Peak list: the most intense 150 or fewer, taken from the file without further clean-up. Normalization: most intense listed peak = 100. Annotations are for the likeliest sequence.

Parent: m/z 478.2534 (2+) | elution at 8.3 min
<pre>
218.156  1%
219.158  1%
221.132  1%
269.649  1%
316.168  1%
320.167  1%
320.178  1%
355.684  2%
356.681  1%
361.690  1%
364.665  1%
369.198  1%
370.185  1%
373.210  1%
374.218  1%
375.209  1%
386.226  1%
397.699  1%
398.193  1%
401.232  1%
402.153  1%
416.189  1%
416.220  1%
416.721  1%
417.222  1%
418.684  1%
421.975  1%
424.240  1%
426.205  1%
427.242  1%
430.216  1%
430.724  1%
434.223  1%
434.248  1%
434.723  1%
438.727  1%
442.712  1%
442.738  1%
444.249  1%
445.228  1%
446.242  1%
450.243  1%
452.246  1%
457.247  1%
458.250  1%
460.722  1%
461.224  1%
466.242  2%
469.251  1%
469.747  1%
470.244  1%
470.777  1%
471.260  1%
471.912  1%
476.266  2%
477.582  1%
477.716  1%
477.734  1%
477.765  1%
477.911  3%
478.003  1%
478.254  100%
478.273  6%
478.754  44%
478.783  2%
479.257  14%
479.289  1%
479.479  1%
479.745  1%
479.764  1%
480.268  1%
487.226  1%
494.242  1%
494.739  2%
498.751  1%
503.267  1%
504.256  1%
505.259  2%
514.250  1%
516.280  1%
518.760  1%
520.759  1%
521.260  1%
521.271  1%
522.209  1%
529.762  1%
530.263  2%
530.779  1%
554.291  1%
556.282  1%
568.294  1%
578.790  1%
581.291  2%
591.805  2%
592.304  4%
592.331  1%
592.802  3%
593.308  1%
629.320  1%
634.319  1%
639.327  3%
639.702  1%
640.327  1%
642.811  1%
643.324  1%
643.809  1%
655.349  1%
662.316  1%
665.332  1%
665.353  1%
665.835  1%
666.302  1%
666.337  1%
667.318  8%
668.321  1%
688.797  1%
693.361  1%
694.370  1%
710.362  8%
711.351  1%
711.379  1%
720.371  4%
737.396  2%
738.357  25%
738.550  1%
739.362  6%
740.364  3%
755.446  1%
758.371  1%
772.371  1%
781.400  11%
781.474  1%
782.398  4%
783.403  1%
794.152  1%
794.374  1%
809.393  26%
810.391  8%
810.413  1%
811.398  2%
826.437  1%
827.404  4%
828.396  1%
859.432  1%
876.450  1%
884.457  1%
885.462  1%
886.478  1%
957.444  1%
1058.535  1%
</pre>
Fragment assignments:
- y6++, 369.198
- b3, 375.209
- y7-NH3++, 434.223
- y7++, 442.738
- y4, 452.246
- parent-H2O++, 469.251
- parent-NH3++, 469.747
- parent-NH3++ M+1, 470.244
- parent++, 478.254
- parent++ M+1, 478.754
- parent++ M+2, 479.257
- b4-NH3, 487.226
- b4, 504.256
- y5, 581.291
- a5, 639.327
- a5 M+1, 640.327
- b5, 667.318
- b5 M+1, 668.321
- a6, 710.362
- y6-NH3, 720.371
- y6, 737.396
- b6, 738.357
- b6 M+1, 739.362
- b6 M+2, 740.364
- a7, 781.400
- a7 M+1, 782.398
- a7 M+2, 783.403
- b7, 809.393
- b7 M+1, 810.391
- b7 M+2, 811.398
- y7, 884.457
What it could be: {"AFREYAAK": 0.99}
Modified residues: none; Monoisotopic mass: 954.4923 Da; Error: -0.1 ppm; Explained intensity: 72%; Bonds covered: 7 of 7; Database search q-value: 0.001; Neutral mass: 954.492 Da; Residues whose order the peaks leave open: none

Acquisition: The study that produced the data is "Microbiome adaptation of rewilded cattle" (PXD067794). Derived from Bos taurus. Recorded for this sample: material: feces; setting: rewilded free-ranging herd, forest and coastal foraging; extract: microbial cell protein, in-gel tryptic digest. Proteins were proteolysed with trypsin. Analysis was carried out on timsTOF Pro.